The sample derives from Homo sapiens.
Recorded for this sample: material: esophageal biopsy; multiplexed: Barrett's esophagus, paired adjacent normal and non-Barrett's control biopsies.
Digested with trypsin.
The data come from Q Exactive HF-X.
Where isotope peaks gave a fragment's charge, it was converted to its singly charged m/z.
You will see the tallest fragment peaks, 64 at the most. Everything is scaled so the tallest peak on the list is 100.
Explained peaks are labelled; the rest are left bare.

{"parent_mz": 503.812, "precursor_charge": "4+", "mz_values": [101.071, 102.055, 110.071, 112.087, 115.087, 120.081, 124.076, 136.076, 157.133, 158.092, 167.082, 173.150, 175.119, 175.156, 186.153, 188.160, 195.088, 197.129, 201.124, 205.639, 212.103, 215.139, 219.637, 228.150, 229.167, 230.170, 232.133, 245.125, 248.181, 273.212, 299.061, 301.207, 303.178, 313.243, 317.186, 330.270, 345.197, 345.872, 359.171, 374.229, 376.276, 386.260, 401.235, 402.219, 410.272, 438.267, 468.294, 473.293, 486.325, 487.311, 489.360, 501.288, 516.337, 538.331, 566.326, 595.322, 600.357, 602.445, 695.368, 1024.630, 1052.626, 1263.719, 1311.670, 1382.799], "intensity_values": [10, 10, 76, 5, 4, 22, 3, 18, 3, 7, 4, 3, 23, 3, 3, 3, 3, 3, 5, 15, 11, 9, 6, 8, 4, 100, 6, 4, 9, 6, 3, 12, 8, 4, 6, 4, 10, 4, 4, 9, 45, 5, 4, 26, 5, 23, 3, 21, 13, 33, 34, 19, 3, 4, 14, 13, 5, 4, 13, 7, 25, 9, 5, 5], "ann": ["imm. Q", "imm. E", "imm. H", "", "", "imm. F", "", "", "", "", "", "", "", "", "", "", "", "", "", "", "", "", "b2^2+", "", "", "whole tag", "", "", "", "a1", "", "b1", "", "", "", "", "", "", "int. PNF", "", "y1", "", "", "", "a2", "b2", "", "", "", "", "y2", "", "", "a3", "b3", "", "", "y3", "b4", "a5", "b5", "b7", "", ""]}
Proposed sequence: [TMT6plex]-AHQEK[TMT6plex]PNFIIK[TMT6plex]
Reliability: 99%
Modifications: a TMT 6/10/11-plex tag on the N-terminus, a TMT 6/10/11-plex tag on K5 and a TMT 6/10/11-plex tag on K11
Formula: C85[13C]12H157N20[15N]3O22
Calculated monoisotopic mass: 2011.2187 Da
Explained intensity: 55%
Cleavages seen: 9 of 10
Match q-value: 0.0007
Observed mass: 2011.219 Da
Order not fixed by the main ion series: P6-N7